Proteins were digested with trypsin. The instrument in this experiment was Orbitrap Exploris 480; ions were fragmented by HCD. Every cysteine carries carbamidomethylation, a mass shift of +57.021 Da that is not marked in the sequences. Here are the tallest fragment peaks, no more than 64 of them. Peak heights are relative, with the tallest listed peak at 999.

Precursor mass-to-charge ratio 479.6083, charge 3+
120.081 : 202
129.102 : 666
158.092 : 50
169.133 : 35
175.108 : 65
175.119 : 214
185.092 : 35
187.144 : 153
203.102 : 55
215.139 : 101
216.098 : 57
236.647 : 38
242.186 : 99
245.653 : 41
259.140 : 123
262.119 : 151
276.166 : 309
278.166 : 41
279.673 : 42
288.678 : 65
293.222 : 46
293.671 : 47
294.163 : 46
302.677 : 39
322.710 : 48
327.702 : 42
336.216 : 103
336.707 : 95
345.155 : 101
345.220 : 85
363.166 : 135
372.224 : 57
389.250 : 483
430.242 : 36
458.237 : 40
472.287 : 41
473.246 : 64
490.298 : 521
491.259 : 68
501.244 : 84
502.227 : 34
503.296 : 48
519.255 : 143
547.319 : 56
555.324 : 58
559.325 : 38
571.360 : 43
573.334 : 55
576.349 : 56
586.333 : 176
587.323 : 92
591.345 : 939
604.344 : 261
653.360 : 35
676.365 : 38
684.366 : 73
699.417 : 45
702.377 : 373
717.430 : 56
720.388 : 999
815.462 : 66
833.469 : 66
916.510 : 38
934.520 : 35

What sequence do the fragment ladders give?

Precursor m/z 479.6083, charge 3+, neutral mass 1435.803 Da.

y-ion ladder, read starting at the C-terminus, from H2O plus a proton (19.018):
y1 175.119: +156.101 = R
y2 276.166: +101.047 = T
y4 490.298: +214.132 = a gap that may be L/I + T (this step gives no order)
y5 591.345: +101.047 = T
y6 720.388: +129.043 = E
y7 833.469: +113.081 = L/I
y8 934.520: +101.051 = T
From the last y ion up to MH+: 502.29 = residues left unassigned

b-ion ladder, read starting at the N-terminus, from a single proton (1.007):
b2 242.186: +241.179 = a gap that may be K + L/I (this step gives no order)
b3 389.250: +147.064 = F
b4 503.296: +114.046 = N
b5 604.344: +101.048 = T
b6 717.430: +113.086 = L/I

These steps get as far as <241.179>FNTLET<214.132>TR, leaving the gaps open. L is written for L/I.

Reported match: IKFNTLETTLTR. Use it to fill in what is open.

IK weighs 241.179, for the gap of 241.179.
TL weighs 214.132, for the gap of 214.132.
The peptide's calculated mass is 1435.803 Da.

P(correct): 98%
Interpreted peaks:
- y1, 175.119
- y2, 276.166
- y4, 490.298
- y4 2+, 245.653
- y5, 591.345
- y6, 720.388
- y7, 833.469
- y8, 934.520
- b2, 242.186
- b3, 389.250
- b4, 503.296
- b5, 604.344
- b5 2+, 302.677
- b6, 717.430
- y1-NH3, 158.092
- y2-NH3, 259.140
- y4-H2O, 472.287
- y4-H2O 2+, 236.647
- y5-H2O, 573.334
- y6-H2O, 702.377
- y7-H2O, 815.462
- y8-H2O, 916.510
- y11-H2O 2+, 653.360
- b3-NH3, 372.224
- b5-H2O, 586.333
- b5-NH3, 587.323
- b5-H2O 2+, 293.671
- b5-NH3 2+, 294.163
- b6-H2O, 699.417
- a5, 576.349
- int(TT-CO), 175.108
- int(TT-H2O), 185.092
- int(TL-CO), 187.144
- int(TT), 203.102
- int(TL), 215.139
- int(NT), 216.098
- int(FN), 262.119
- int(FNT-H2O), 345.155
- int(FNT), 363.166
- int(KFNT), 491.259
- immonium F, 120.081